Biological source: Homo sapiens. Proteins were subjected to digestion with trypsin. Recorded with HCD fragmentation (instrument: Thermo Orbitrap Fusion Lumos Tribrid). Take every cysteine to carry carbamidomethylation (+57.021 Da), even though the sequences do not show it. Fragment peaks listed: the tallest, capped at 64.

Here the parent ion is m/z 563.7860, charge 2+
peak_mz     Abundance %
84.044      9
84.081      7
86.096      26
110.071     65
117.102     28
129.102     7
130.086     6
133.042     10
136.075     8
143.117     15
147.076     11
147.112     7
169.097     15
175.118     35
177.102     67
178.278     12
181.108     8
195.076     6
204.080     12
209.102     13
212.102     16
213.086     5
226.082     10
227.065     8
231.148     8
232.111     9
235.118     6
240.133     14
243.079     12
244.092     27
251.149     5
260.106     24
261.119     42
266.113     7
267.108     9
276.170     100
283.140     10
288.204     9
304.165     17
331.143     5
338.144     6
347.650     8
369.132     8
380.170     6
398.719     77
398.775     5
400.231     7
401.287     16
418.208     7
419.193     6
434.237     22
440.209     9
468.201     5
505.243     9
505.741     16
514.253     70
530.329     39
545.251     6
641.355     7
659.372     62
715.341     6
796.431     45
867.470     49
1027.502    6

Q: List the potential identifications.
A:
#1 VCAHEELLR (very strong, 99%)

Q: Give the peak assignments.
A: imm E-H2O at 84.044; imm L/I at 86.096; imm H at 110.071; imm C(cam) at 133.042; y1 at 175.118; internal-AH-CO at 181.108; internal-AH at 209.102; a2 at 232.111; b2 at 260.106; internal-HE at 267.108; y2 at 288.204; b3 at 331.143; internal-AHE at 338.144; internal-CAH at 369.132; y6++ at 398.719; y3 at 401.287; y7++ at 434.237; a4 at 440.209; b4 at 468.201; y8-H2O++ at 505.243; y8-NH3++ at 505.741; y8++ at 514.253; y4 at 530.329; y5-H2O at 641.355; y5 at 659.372; y6 at 796.431; y7 at 867.470; y8 at 1027.502